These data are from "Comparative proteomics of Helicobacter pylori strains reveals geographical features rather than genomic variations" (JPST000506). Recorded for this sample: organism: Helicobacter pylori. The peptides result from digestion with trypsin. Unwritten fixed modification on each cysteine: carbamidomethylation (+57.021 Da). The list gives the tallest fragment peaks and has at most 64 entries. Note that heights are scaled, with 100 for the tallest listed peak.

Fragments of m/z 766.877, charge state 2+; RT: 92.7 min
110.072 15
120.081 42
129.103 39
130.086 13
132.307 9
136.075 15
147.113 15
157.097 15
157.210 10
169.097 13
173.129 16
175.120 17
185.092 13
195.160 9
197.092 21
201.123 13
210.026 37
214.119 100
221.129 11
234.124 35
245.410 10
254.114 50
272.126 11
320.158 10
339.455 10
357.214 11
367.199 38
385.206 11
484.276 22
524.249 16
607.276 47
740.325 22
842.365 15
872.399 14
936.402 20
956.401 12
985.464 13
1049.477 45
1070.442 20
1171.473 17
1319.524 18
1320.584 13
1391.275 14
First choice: SPSLVLEEAPM[Oxidation]SEK
Confidence in the match: 99%
Next best: none
Modifications: oxidation on M11
Theoretical neutral mass: 1531.7440 Da
Intensity explained: 40%
Cleavages seen: 7 of 13
Source protein: DNA repair protein RecN (recN, Q9ZJ80)
Organism: Helicobacter pylori
Residues the ladder does not order: S1-P2, E7-A9, P10-E13
Ion assignments: 147.113 (y1) | 607.276 (y5) | 936.402 (y8) | 1049.477 (y9) | 185.092 (b2) | 272.126 (b3) | 385.206 (b4) | 484.276 (b5) | 129.103 (y1-18) | 130.086 (y1-17) | 872.399 (y8-64) | 254.114 (b3-18) | 367.199 (b4-18) | 157.097 (a2) | 357.214 (a4)